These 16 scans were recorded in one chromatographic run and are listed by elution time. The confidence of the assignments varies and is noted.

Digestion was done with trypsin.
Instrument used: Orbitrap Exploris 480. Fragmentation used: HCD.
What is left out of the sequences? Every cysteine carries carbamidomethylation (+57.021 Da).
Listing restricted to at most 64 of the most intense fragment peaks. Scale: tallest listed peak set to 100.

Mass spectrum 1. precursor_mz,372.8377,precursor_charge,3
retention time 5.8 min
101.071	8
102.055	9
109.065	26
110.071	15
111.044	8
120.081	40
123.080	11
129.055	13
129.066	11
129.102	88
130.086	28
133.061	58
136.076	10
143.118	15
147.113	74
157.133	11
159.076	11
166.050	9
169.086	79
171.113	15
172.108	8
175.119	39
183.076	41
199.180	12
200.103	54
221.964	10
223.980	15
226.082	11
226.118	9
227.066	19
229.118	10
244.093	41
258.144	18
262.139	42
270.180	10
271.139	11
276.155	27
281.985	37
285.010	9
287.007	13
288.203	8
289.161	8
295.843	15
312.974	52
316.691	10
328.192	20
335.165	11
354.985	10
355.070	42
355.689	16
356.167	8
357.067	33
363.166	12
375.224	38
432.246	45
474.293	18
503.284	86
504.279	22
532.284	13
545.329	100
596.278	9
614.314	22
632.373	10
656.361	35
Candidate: none found

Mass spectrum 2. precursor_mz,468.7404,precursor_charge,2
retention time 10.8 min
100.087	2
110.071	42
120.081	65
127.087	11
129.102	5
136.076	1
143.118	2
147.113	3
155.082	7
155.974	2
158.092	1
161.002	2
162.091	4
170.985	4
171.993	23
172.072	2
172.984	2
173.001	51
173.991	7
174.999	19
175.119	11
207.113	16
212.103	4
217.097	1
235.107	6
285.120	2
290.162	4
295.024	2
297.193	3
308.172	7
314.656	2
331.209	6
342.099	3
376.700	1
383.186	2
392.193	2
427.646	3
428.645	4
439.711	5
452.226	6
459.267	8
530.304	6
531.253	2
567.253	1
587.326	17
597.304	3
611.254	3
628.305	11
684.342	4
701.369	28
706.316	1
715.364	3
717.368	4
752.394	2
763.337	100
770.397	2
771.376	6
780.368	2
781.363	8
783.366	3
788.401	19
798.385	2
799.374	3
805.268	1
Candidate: not identified

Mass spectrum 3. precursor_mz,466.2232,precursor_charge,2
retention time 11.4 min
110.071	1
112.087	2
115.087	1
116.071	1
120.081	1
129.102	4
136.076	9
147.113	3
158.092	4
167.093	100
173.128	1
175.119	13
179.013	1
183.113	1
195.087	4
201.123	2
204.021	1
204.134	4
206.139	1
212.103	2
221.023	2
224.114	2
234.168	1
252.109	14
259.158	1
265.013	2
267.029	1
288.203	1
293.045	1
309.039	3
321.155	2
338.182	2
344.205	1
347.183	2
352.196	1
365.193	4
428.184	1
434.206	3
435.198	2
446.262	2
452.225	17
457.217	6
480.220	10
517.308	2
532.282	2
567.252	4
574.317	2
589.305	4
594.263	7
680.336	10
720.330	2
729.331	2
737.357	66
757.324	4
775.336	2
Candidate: no confident match

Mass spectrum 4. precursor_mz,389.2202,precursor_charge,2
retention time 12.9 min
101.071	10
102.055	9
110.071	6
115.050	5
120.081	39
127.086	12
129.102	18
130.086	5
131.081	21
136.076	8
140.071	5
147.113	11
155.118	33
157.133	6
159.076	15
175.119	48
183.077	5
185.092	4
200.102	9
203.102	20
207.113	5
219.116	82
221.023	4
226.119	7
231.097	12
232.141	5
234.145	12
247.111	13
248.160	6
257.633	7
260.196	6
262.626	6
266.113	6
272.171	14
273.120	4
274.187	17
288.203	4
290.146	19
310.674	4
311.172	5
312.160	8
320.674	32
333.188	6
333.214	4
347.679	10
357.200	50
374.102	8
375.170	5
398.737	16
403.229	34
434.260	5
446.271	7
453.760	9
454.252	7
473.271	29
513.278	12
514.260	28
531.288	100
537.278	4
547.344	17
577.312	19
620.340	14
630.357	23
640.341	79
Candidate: TELTVSK [fairly confident]
Molecular formula: C33H60N8O13; Protein's organism: Streptomyces albidoflavus
Identified fragments:
- y1, 147.113
- y2, 234.145
- y3, 333.214
- y4, 434.260
- y5, 547.344
- b2, 231.097
- y1-H2O, 129.102
- y1-NH3, 130.086
- a2, 203.102
- imm. E, 102.055

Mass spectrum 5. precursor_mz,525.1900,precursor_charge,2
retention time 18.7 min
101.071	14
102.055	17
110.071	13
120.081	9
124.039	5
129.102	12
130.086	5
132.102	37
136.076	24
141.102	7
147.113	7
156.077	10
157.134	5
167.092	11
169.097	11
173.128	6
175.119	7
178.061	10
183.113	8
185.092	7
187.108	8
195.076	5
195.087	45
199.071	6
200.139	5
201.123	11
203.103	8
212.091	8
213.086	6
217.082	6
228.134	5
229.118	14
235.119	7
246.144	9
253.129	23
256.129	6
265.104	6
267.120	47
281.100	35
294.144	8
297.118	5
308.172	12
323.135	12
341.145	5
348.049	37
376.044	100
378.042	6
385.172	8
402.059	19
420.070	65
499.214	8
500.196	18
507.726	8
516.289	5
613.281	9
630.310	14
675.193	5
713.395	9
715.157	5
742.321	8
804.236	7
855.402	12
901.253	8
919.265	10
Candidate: unknown

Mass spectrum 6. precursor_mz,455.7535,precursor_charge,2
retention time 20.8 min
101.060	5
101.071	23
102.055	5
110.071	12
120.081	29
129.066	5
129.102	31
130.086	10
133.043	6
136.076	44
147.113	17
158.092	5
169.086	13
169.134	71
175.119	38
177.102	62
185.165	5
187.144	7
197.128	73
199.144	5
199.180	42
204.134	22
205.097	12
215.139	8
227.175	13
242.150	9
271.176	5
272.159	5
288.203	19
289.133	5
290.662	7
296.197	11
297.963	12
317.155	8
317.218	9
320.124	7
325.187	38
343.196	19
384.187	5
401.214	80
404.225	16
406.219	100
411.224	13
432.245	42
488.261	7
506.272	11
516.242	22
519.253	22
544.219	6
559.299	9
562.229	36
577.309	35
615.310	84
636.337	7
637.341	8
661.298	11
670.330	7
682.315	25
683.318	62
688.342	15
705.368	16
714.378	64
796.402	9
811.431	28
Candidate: VPVVDPER [fairly confident]
Molecular formula: C40H67N11O13; Protein's organism: Kitasatospora purpeofusca
Identified fragments:
- y1, 175.119
- y3, 401.214
- y4, 516.242
- y5, 615.310
- y6, 714.378
- y7, 811.431
- y7^2+, 406.219
- b2, 197.128
- b3, 296.197
- y1-NH3, 158.092
- y3-NH3, 384.187
- a2, 169.134
- PVVD internal, 411.224
- imm. E, 102.055

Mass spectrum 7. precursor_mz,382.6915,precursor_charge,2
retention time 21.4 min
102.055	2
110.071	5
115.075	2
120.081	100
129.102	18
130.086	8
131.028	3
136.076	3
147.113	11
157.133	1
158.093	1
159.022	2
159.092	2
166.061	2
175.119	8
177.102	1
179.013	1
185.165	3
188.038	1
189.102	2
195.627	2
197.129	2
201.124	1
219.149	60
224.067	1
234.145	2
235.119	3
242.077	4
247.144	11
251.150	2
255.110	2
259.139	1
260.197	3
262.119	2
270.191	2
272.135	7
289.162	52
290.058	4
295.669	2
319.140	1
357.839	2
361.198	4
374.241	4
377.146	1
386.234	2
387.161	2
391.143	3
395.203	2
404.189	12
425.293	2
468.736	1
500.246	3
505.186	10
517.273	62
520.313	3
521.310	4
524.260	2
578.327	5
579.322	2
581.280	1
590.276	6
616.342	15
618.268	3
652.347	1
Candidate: unknown

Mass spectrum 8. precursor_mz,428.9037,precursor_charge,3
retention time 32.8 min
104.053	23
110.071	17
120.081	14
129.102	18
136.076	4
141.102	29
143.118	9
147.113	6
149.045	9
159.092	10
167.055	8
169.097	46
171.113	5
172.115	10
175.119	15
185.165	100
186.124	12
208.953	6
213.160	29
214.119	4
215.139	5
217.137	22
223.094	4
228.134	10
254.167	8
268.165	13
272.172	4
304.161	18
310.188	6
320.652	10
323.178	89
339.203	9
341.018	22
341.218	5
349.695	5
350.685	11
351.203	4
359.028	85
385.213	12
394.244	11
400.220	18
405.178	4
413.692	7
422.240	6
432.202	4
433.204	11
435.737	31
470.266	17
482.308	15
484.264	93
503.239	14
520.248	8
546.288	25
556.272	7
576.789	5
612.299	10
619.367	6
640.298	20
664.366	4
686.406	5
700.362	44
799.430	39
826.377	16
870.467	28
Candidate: unknown

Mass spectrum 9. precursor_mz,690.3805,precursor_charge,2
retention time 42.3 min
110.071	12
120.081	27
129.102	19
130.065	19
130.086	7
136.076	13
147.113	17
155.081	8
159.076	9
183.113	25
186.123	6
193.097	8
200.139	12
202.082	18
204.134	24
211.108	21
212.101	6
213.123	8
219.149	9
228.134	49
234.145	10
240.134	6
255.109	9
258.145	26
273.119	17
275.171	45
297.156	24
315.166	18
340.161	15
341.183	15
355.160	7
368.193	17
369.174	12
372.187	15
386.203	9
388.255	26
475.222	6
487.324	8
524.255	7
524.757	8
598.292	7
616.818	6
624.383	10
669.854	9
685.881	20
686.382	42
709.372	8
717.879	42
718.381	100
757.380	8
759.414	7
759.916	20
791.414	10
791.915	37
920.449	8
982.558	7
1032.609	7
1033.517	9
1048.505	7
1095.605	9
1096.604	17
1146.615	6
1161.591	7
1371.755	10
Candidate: no peptide assigned
Some peaks fit a peptide that may have been co-isolated: LNSAVFPGGQGGPLM(ox)HVIAGK (3+), giving y1 147.113, y2 204.134, b2 228.134, y3 275.171, b3 315.166, b4 386.203, y4 388.255, y5 487.324, y6 624.383, y11 1095.605

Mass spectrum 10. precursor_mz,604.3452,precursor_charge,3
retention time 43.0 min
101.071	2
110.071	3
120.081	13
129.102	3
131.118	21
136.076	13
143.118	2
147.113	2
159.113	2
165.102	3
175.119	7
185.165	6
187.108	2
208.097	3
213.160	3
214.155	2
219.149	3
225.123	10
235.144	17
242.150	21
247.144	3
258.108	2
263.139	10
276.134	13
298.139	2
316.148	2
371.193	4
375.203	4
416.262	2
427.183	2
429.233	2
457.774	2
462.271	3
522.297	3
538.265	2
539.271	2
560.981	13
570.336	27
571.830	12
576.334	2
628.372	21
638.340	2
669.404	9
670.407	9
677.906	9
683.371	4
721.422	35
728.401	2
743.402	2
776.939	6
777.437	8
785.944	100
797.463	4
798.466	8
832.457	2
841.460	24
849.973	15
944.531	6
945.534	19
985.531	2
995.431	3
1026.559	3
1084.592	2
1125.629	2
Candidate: not identified
Some peaks fit a peptide that may have been co-isolated: YVFQVPLANR (2+), giving y1 175.119, b2 263.139, b4 538.265, y5 570.336, y6 669.404, y7 797.463, y8 944.531

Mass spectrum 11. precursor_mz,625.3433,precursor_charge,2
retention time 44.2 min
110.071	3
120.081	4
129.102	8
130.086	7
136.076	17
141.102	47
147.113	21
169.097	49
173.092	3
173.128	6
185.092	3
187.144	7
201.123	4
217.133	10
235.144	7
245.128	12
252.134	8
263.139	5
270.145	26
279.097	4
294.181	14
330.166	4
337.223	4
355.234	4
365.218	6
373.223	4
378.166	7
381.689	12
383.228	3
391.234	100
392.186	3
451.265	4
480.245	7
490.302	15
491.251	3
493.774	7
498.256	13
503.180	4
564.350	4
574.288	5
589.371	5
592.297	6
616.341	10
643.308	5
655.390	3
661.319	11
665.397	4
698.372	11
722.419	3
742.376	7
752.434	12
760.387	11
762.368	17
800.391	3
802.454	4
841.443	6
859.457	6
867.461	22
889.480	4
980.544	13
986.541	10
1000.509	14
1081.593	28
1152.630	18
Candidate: unassigned

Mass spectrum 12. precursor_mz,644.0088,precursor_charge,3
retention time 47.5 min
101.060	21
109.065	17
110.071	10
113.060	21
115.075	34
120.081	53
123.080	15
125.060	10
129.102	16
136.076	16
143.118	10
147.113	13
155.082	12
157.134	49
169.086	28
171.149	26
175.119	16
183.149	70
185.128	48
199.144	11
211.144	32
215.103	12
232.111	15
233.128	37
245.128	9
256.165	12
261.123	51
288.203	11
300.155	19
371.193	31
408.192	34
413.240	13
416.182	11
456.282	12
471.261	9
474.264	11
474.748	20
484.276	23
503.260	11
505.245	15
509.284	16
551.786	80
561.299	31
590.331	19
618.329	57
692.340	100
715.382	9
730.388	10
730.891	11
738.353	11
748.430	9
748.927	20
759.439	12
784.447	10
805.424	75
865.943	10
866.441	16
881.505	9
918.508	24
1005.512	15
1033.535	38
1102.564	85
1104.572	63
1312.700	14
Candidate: unidentified

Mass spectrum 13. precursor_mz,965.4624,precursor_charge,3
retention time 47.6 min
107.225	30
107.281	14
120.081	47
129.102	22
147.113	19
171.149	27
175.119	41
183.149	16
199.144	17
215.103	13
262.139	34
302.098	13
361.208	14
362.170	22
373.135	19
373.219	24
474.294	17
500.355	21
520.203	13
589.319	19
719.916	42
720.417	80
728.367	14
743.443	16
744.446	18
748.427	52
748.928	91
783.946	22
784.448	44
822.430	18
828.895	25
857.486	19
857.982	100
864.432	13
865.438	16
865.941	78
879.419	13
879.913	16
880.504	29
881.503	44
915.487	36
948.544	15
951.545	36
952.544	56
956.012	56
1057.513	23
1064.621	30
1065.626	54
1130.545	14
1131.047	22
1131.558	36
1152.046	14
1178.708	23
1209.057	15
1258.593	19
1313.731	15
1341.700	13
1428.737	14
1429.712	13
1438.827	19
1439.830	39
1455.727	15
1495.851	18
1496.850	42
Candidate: no peptide assigned

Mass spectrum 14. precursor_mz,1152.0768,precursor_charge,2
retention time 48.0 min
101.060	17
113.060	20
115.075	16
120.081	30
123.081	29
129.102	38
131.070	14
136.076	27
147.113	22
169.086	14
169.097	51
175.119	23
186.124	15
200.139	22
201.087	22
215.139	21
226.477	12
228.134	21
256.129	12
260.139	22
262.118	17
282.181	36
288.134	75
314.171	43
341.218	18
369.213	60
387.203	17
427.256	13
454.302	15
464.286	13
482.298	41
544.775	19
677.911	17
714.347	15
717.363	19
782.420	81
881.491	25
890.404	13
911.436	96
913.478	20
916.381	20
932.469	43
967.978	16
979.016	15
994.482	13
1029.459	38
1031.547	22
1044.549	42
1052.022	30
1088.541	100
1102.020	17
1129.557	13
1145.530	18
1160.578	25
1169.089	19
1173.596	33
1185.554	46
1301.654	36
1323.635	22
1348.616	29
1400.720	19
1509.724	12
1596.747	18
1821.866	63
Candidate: LSPALPGASWYEVGGGTLDDAVK [fairly confident]
Molecular formula: C104H159N25O34; Protein's organism: Streptomyces albidoflavus
Identified fragments:
- y1, 147.113
- y10, 932.469
- y12, 1160.578
- y13, 1323.635
- y14, 1509.724
- y15, 1596.747
- y18, 1821.866
- y18^2+, 911.436
- y19^2+, 967.978
- y21^2+, 1052.022
- b4, 369.213
- b5, 482.298
- y1-H2O, 129.102
- y20-H2O^2+, 994.482
- b5-H2O, 464.286
- a4, 341.218
- a5, 454.302
- SPA internal, 256.129
- PAL internal, 282.181
- imm. Y, 136.076

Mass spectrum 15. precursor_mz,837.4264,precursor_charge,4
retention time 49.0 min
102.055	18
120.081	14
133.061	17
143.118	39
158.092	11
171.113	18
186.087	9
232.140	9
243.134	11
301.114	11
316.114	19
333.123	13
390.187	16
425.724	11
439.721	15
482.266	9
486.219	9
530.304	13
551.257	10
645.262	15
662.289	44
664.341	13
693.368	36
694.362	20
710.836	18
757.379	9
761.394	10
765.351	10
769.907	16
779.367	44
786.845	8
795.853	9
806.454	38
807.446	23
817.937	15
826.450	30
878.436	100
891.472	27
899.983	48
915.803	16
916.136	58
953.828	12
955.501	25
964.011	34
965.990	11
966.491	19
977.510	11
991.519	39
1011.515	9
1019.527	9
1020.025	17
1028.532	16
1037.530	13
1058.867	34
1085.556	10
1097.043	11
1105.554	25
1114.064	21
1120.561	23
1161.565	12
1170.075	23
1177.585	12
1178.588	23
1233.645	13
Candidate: unassigned

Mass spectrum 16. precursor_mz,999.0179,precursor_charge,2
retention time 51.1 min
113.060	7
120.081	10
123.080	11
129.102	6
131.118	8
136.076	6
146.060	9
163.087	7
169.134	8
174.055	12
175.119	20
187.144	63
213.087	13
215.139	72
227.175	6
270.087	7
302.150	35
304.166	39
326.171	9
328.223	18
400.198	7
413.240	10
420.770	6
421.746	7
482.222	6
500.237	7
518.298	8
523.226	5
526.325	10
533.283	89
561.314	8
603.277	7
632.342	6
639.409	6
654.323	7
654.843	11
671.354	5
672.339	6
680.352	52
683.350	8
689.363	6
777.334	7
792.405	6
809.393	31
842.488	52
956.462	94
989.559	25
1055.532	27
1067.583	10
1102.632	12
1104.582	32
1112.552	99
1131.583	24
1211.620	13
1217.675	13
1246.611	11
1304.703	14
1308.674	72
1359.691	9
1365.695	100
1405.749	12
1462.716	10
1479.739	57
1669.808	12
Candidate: unidentified